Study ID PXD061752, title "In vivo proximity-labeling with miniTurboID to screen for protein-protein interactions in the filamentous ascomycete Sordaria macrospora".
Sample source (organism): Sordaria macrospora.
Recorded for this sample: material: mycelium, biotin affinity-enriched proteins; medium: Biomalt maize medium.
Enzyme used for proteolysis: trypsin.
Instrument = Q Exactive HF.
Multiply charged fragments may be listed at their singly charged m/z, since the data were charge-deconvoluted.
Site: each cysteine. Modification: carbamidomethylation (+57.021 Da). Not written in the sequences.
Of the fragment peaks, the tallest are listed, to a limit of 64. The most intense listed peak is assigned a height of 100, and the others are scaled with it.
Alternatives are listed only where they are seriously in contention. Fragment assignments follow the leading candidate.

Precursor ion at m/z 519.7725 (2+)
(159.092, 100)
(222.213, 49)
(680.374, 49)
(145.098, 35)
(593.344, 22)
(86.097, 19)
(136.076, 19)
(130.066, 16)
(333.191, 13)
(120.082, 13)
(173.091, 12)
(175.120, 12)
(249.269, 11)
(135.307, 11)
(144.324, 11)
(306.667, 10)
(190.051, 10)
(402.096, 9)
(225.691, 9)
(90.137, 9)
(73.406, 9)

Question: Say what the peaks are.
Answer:
* 86.097 = immonium L/I
* 120.082 = immonium F
* 145.098 = a2
* 159.092 = immonium W
* 173.091 = b2
* 175.120 = y1
* 333.191 = y3
* 593.344 = y5
* 680.374 = y6

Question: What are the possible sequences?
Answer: ATWSFLSAR
Match confidence: firm, 99%
Lower-ranked matches: none close